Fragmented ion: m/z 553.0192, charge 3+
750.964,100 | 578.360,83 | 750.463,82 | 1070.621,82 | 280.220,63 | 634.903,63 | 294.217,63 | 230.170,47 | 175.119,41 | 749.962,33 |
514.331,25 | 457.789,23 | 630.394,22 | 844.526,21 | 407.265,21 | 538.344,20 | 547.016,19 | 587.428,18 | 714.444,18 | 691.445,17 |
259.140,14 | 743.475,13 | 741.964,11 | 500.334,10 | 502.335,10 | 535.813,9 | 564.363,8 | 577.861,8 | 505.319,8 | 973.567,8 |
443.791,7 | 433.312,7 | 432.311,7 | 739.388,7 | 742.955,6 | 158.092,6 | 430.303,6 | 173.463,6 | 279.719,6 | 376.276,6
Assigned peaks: 158.092 is y1-NH3+, 175.119 is y1+, 230.170 is cleaved tag, 259.140 is y2-NH3+, 294.217 is b1++, 407.265 is b3++, 457.789 is b4++, 502.335 is y4+, 514.331 is b5++, 535.813 is y9++, 547.016 is precursor-H2O+++, 578.360 is b6++, 587.428 is b1+, 630.394 is y5+, 634.903 is b7++, 691.445 is b8++, 741.964 is b9++, 743.475 is y6+, 844.526 is y7+, 973.567 is y8+, 1070.621 is y9+
Likeliest peptide: [TMT6plex]-K[TMT6plex]PETIQLITR (confidence 0.99)
Modifications: a TMT 6/10/11-plex tag on the N-terminus and a TMT 6/10/11-plex tag on K1
Elemental formula: C69[13C]8H135N17[15N]2O20
Precursor error: +1.1 ppm
Bonds covered: 9 of 9

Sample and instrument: The sample derives from Homo sapiens. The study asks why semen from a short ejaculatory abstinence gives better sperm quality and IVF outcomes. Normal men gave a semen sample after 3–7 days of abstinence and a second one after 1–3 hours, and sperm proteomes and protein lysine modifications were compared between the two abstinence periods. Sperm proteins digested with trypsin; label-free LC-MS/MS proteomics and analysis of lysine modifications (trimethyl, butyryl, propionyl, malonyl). Recorded for this sample: material: sperm from semen; clinical group: normal. Proteins were subjected to digestion with trypsin. How were the spectra acquired? On Orbitrap Fusion, using HCD.